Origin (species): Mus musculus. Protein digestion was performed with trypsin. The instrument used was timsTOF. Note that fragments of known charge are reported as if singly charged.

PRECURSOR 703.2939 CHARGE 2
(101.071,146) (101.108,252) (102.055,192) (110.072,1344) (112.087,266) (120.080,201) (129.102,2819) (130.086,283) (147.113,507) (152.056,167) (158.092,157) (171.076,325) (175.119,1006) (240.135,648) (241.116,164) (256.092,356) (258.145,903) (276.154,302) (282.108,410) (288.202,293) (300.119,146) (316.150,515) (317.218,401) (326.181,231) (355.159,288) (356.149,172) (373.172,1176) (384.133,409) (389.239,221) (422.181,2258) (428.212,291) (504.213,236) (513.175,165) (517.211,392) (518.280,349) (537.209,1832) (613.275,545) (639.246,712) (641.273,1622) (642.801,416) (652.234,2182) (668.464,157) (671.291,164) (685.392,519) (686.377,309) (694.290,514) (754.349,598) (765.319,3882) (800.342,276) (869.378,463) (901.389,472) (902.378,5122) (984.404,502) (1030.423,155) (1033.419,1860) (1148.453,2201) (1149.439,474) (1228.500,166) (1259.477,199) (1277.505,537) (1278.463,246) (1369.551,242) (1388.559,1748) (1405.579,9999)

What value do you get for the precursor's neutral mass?
1404.573 Da, obtained as 2 × (m/z − 1.00728).

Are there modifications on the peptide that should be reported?
Yes. To be listed: carbamidomethylation on C9.

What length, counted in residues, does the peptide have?
A total of 11 residues.

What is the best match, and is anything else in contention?
  KEDMHLDDC(cam)SR | 0.99

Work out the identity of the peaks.
- 175.119: y1
- 422.181: y3
- 537.209: y4
- 652.234: y5
- 765.319: y6
- 902.378: y7
- 1033.419: y8
- 517.211: y8 2+
- 1148.453: y9
- 1277.505: y10
- 639.246: y10 2+
- 258.145: b2
- 373.172: b3
- 504.213: b4
- 641.273: b5
- 754.349: b6
- 869.378: b7
- 984.404: b8
- 158.092: y1-NH3
- 1259.477: y10-H2O
- 240.135: b2-H2O
- 241.116: b2-NH3
- 355.159: b3-H2O
- 356.149: b3-NH3
- 101.108: a1
- 613.275: a5
- 694.290: p-H2O 2+
- 1405.579: p
- 384.133: int DMH
- 513.175: int EDMH
- 102.055: E immonium
- 110.072: H immonium
- 112.087: R-NH3 immonium

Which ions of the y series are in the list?
y1, y3, y4, y5, y6, y7, y8, y9 and y10.

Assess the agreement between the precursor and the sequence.
Calculated m/z: 703.2954; error: -2.1 ppm.

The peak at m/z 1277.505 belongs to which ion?
m/z 1277.505 is due to y10, that is, the last 10 residues (EDMHLDDCSR), charge 1+.

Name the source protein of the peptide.
Sarcoplasmic/endoplasmic reticulum calcium ATPase 3 (Atp2a3, Q64518), residues 573 to 583.